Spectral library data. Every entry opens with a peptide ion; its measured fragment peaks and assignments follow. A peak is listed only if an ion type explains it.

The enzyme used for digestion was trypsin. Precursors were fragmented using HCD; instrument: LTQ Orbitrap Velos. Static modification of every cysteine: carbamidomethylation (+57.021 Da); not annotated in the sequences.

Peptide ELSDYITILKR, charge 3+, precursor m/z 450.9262
mz=136.075 int=57 = imm. Y, mz=175.071 int=6 = int SD-CO, mz=175.119 int=20 = y(1), mz=201.124 int=4 = int LS, mz=203.066 int=13 = int SD,
mz=215.138 int=26 = a(2), mz=225.123 int=10 = b(2)-H2O, mz=251.102 int=16 = int DY-CO, mz=265.197 int=4 = y(4)++, mz=279.097 int=8 = int DY,
mz=303.214 int=7 = y(2), mz=315.718 int=9 = y(5)++, mz=366.129 int=19 = int SDY, mz=372.261 int=12 = y(6)++, mz=416.297 int=25 = y(3),
mz=427.185 int=3 = b(4)-H2O, mz=453.792 int=16 = y(7)++, mz=511.306 int=6 = y(8)++, mz=529.382 int=24 = y(4), mz=554.823 int=11 = y(9)++,
mz=613.403 int=3 = y(5)-NH3, mz=630.430 int=100 = y(5), mz=743.513 int=27 = y(6), mz=906.582 int=9 = y(7)
Match confidence: firm

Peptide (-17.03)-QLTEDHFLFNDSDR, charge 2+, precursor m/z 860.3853
mz=175.119 int=33 = y(1), mz=326.170 int=11 = b(3), mz=377.178 int=33 = y(3), mz=492.206 int=12 = y(4), mz=575.768 int=33 = y(9)++,
mz=606.248 int=31 = y(5), mz=624.277 int=16 = y(10)-H2O++, mz=633.282 int=18 = y(10)++, mz=679.303 int=22 = a(6), mz=689.287 int=14 = b(6)-H2O,
mz=707.304 int=75 = b(6), mz=753.316 int=73 = y(6), mz=826.371 int=12 = a(7), mz=836.352 int=11 = b(7)-H2O, mz=851.378 int=66 = precursor-H2O++,
mz=854.369 int=31 = b(7), mz=866.401 int=71 = y(7), mz=967.452 int=22 = b(8), mz=1013.467 int=100 = y(8), mz=1265.548 int=18 = y(10)
Match confidence: firm

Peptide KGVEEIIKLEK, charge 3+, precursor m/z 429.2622
mz=129.102 int=100 = y(1)-H2O, mz=130.086 int=20 = y(1)-NH3, mz=147.113 int=39 = y(1), mz=186.124 int=12 = b(2), mz=258.145 int=13 = y(2)-H2O,
mz=276.157 int=12 = y(2), mz=389.240 int=24 = y(3), mz=397.208 int=13 = b(4)-NH3, mz=517.334 int=27 = y(4), mz=526.251 int=22 = b(5)-NH3,
mz=543.280 int=15 = b(5), mz=630.416 int=22 = y(5), mz=639.333 int=12 = b(6)-NH3, mz=656.368 int=12 = b(6)
Match confidence: firm

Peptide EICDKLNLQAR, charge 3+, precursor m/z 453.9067
mz=133.043 int=37 = imm. C(cam), mz=158.092 int=12 = y(1)-NH3, mz=175.119 int=56 = y(1), mz=215.139 int=57 = a(2), mz=225.124 int=12 = b(2)-H2O,
mz=244.129 int=13 = int DK, mz=246.157 int=38 = y(2), mz=276.065 int=20 = int CD, mz=357.189 int=18 = y(3)-NH3, mz=374.215 int=59 = y(3),
mz=404.160 int=12 = int CDK, mz=413.251 int=12 = y(7)-NH3++, mz=421.765 int=22 = y(7)++, mz=487.299 int=48 = y(4), mz=517.244 int=13 = int ICDK,
mz=550.290 int=14 = y(9)-H2O++, mz=550.783 int=22 = y(9)-NH3++, mz=559.294 int=51 = y(9)++, mz=584.317 int=20 = y(5)-NH3, mz=601.342 int=100 = y(5),
mz=697.400 int=17 = y(6)-NH3, mz=714.426 int=88 = y(6), mz=842.520 int=19 = y(7)
Match confidence: firm

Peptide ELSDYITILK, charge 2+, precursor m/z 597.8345
mz=129.102 int=21 = y(1)-H2O, mz=130.086 int=11 = y(1)-NH3, mz=136.075 int=36 = imm. Y, mz=147.112 int=29 = y(1), mz=175.071 int=9 = int SD-CO,
mz=203.066 int=13 = int SD, mz=215.139 int=100 = a(2), mz=225.123 int=26 = b(2)-H2O, mz=243.134 int=11 = b(2), mz=249.159 int=21 = int YI-CO,
mz=260.196 int=35 = y(2), mz=277.154 int=11 = int YI, mz=312.156 int=15 = b(3)-H2O, mz=366.131 int=9 = int SDY, mz=373.281 int=13 = y(3),
mz=427.183 int=28 = b(4)-H2O, mz=474.329 int=56 = y(4), mz=587.414 int=48 = y(5), mz=750.476 int=43 = y(6), mz=865.508 int=19 = y(7),
mz=952.536 int=42 = y(8)
Match confidence: firm